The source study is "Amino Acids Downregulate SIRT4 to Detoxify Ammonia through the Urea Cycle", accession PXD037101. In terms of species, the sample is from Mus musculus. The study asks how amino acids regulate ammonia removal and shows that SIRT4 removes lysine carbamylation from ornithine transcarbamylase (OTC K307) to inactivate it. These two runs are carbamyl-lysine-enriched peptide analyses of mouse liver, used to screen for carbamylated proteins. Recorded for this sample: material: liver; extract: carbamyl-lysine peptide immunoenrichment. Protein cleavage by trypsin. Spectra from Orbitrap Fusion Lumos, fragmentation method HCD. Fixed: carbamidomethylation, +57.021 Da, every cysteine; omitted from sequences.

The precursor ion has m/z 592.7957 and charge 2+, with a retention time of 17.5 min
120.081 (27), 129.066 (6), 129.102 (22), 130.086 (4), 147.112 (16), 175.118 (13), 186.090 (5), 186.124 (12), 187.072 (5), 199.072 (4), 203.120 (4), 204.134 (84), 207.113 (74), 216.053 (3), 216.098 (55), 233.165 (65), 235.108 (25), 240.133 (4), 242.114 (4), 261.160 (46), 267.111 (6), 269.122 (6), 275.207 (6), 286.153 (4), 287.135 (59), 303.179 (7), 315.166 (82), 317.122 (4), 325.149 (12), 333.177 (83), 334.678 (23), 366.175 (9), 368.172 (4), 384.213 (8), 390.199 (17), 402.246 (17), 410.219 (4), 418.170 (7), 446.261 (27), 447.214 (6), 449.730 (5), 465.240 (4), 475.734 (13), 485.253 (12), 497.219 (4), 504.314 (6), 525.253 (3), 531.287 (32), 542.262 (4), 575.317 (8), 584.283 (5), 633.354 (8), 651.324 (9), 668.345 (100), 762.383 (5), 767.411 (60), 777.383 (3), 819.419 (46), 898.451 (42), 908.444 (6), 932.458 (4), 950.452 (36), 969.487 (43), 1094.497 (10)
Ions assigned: 175.118 [y1+], 303.179 [y2+], 402.246 [y3+], 531.287 [y4+], 668.345 [y5+], 334.678 [y5++], 767.411 [y6+], 384.213 [y6++], 898.451 [y7+], 449.730 [y7++], 969.487 [y8+], 485.253 [y8++], 542.262 [y9++], 216.098 [b2+], 287.135 [b3+], 418.170 [b4+], 286.153 [y2-NH3+], 651.324 [y5-NH3+], 199.072 [b2-NH3+], 269.122 [b3-H2O+], 497.219 [b9-NH3++], 584.283 [precursor-NH3++], 366.175 [int. VHE], 368.172 [int. MVH]
Proposed peptides:
1. TNAMVHEVQR (99%)
Modified residues: none
Precursor mass error: +0.0 ppm
Matched intensity: 40%
Bonds covered: 9 of 9
Precursor neutral mass: 1183.577 Da
Peptide ends: one end was not made by the enzyme